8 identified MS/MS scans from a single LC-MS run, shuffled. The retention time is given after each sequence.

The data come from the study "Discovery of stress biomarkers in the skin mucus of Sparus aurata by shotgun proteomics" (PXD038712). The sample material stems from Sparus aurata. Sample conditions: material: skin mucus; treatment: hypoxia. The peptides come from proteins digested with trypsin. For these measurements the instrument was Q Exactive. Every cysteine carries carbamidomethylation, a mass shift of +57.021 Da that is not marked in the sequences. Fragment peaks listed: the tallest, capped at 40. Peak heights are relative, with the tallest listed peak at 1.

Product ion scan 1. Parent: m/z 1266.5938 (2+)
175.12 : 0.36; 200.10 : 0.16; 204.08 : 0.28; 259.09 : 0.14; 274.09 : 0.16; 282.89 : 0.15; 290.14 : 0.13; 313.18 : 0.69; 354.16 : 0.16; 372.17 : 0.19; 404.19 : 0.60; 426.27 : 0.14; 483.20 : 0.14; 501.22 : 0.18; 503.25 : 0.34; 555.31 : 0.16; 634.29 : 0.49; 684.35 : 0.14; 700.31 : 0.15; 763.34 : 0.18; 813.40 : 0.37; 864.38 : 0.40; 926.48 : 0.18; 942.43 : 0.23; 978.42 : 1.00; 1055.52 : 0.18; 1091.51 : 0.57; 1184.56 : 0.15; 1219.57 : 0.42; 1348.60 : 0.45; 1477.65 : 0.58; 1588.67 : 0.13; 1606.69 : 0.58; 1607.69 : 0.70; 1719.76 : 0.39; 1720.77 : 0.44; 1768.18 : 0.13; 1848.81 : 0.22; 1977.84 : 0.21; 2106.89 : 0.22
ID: IAQLEEELEEEQINTEMVNDR [firm, 99%]
What each peak is: y8 at 978.42; y13 13C at 1607.69; b3 at 313.18; y3 at 404.19; y13 at 1606.69; y12 at 1477.65; y9 at 1091.51; y5 at 634.29; y11 at 1348.60; y14 13C at 1720.77; y10 at 1219.57; y7 at 864.38; y14 at 1719.76; b7 at 813.40; y1 at 175.12; y4 at 503.25; y17 at 2106.89; y15 at 1848.81; y16 at 1977.84; int LEE at 372.17; y6 at 763.34; b9 at 1055.52; b8 at 926.48; int LEEE at 501.22; int AQ at 200.10; b5 at 555.31; int LEE-H2O at 354.16; b10 at 1184.56; int EE at 259.09; b6 at 684.35; b4 at 426.27; y13-H2O at 1588.67; y2 at 290.14
tR = 121.9 min

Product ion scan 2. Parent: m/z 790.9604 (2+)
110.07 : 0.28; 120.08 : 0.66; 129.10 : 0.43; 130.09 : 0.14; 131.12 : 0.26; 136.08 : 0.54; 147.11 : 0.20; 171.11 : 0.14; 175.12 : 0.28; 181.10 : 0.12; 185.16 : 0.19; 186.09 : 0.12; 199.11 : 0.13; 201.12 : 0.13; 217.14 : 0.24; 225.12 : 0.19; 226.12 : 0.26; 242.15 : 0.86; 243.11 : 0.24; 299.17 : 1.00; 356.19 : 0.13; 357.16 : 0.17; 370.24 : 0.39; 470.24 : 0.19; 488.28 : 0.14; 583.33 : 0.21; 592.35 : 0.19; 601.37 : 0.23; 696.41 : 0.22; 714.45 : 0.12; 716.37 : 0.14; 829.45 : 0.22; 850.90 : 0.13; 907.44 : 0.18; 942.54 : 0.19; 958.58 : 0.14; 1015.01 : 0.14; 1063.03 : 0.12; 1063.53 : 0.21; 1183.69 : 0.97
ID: LQGVPQMLILLNGGK [firm, 99%]
What each peak is: b3 at 299.17; y11 at 1183.69; b2 at 242.15; y1-H2O at 129.10; y6 at 601.37; int PQMLIL at 696.41; int PQMLI at 583.33; y1 at 147.11; b2-NH3 at 225.12; y11(2+) at 592.35; int PQML at 470.24; int PQM at 357.16; y1-NH3 at 130.09; y9 at 958.58; y5 at 488.28; y7 at 714.45
tR = 143.6 min

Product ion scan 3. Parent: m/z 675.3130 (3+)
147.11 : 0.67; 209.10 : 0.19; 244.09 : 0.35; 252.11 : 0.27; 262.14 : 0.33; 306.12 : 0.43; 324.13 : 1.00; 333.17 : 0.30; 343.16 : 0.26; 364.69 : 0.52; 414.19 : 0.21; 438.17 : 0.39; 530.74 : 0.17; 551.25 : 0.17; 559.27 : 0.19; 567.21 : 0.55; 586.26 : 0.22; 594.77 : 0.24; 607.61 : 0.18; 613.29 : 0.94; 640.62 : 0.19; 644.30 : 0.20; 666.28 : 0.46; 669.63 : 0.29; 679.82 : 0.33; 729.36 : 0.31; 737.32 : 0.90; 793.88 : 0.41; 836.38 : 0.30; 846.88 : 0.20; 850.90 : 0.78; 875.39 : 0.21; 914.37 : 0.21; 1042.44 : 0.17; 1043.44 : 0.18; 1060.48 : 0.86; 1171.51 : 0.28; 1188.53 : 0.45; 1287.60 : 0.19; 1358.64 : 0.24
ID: DAHNEVAVQGQCRPEADK [firm, 99%]
What each peak is: b3 at 324.13; y16(3+) at 613.29; b7 at 737.32; y9 at 1060.48; y15(2+) at 850.90; y1 at 147.11; b5 at 567.21; b6 at 666.28; y10 at 1188.53; b3-H2O at 306.12; y14(2+) at 793.88; b4 at 438.17; int NE at 244.09; y12(2+) at 679.82; y2 at 262.14; y13(2+) at 729.36; b8 at 836.38; y3 at 333.17; p-NH3(3+) at 669.63; y10-NH3 at 1171.51; int HN at 252.11; int NEV at 343.16; y12 at 1358.64; y10(2+) at 594.77; y10-NH3(2+) at 586.26; int NEVA at 414.19; y7 at 875.39; y11(2+) at 644.30; y11 at 1287.60; int AH at 209.10; y5 at 559.27; y9(2+) at 530.74
tR = 23.0 min

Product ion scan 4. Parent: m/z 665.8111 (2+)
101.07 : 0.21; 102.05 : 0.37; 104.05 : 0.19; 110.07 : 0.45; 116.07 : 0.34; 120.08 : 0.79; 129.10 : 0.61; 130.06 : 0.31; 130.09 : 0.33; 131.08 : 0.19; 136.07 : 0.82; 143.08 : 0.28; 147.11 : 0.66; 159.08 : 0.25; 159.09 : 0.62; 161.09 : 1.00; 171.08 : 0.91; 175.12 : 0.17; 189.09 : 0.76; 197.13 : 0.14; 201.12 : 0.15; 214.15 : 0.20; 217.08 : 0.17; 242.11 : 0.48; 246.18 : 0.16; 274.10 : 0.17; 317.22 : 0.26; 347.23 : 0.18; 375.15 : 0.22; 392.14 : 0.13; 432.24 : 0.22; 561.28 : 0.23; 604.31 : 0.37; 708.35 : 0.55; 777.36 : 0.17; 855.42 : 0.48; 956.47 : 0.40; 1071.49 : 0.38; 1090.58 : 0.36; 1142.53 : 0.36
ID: TSADTFFEDAVK [firm, 99%]
What each peak is: a2 at 161.09; b2-H2O at 171.08; imm(F) at 120.08; b2 at 189.09; y1 at 147.11; y1-H2O at 129.10; y6 at 708.35; y7 at 855.42; b3-H2O at 242.11; y8 at 956.47; y9 at 1071.49; imm(E) at 102.05; y10 at 1142.53; y1-NH3 at 130.09; y3 at 317.22; int SA at 159.08; y5 at 561.28; y4 at 432.24; b4 at 375.15; int SA-CO at 131.08; int SAD at 274.10; int DT at 217.08; y2 at 246.18; int FED at 392.14
tR = 96.5 min

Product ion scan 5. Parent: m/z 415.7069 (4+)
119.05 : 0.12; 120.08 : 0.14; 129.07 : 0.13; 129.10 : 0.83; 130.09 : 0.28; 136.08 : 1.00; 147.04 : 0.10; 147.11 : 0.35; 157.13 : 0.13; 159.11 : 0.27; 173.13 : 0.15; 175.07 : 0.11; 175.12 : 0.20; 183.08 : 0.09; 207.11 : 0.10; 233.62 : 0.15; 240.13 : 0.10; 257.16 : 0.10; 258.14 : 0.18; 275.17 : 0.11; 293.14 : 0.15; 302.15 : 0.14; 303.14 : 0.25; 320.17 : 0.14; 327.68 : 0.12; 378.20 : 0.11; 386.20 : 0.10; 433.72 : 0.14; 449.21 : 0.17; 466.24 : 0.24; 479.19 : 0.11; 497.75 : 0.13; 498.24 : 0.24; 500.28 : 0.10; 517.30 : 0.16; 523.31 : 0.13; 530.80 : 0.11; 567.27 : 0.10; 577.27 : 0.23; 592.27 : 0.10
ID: YREQAQETHLEQK [firm, 99%]
What each peak is: imm(Y) at 136.08; y1-H2O at 129.10; y1 at 147.11; y1-NH3 at 130.09; b2-NH3 at 303.14; y8-NH3(2+) at 498.24; b4 at 577.27; y2-NH3 at 258.14; b3 at 449.21; y4 at 517.30; b2 at 320.17; y7-H2O(2+) at 433.72; y8-H2O(2+) at 497.75; y5(2+) at 327.68; y6(2+) at 378.20; y2 at 275.17; y2-H2O at 257.16; y3-H2O at 386.20
tR = 23.9 min

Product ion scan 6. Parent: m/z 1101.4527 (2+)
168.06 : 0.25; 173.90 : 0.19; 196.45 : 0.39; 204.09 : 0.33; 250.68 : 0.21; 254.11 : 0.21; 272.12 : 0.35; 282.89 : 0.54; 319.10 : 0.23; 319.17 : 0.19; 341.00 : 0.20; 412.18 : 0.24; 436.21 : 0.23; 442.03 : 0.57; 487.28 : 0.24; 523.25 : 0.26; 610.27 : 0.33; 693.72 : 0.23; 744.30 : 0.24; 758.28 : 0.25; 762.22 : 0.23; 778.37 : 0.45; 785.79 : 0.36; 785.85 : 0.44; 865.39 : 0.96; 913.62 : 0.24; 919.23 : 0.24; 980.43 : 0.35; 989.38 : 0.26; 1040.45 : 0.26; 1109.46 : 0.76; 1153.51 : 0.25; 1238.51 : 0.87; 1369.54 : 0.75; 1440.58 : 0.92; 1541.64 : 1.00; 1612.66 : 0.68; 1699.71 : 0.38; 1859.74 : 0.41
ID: EAAACSATAMEEDSPASSSSSR [firm, 99%]
What each peak is: y15 at 1541.64; y9 at 865.39; y14 at 1440.58; y12 at 1238.51; y11 at 1109.46; y13 at 1369.54; y16 at 1612.66; y8 at 778.37; y18 at 1859.74; y17 at 1699.71; b3 at 272.12; y10 at 980.43; y6 at 610.27; y5 at 523.25; b8-H2O at 744.30; int ACS at 319.10; y4 at 436.21; b3-H2O at 254.11
tR = 40.2 min

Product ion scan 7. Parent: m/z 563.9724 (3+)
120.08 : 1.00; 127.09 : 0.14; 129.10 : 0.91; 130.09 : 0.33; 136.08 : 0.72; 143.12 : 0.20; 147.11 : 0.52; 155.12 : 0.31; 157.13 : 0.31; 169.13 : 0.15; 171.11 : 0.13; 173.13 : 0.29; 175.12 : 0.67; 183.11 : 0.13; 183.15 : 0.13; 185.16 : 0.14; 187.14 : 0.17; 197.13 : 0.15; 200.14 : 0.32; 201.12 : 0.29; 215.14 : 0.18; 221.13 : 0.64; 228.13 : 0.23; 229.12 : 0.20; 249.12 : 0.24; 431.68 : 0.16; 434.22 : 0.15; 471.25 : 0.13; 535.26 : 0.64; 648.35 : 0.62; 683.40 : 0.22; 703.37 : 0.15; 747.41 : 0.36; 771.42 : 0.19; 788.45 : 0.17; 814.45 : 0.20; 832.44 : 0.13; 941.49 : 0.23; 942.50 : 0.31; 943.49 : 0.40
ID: KLVVENMEVLTQMR [firm, 99%]
What each peak is: y1 at 175.12; y4 at 535.26; y5 at 648.35; b8 at 943.49; y6 at 747.41; b6 at 683.40; b7 at 814.45; y3 at 434.22
tR = 109.7 min

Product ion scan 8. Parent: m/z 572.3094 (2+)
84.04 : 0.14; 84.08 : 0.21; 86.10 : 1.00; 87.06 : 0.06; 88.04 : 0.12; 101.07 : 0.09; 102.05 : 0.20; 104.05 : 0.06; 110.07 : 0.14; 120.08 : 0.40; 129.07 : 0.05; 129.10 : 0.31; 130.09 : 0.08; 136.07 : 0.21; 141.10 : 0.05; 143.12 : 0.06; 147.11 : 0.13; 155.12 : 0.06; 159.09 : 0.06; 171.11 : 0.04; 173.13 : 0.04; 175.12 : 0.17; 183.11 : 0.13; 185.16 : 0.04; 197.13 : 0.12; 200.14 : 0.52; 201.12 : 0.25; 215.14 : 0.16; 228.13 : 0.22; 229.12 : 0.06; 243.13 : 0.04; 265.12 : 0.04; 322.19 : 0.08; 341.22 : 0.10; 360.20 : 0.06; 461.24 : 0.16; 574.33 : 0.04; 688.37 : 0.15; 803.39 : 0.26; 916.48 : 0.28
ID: NLLDNITGQR [firm, 99%]
What each peak is: imm(L/I) at 86.10; a2 at 200.14; y8 at 916.48; y7 at 803.39; int LD-CO at 201.12; b2 at 228.13; y1 at 175.12; y4 at 461.24; int IT at 215.14; y6 at 688.37; imm(Q-NH3) at 84.04; imm(D) at 88.04; int IT-H2O at 197.13; b3 at 341.22; imm(Q) at 101.07; int LD at 229.12; a1 at 87.06; y3 at 360.20; y5 at 574.33
tR = 91.8 min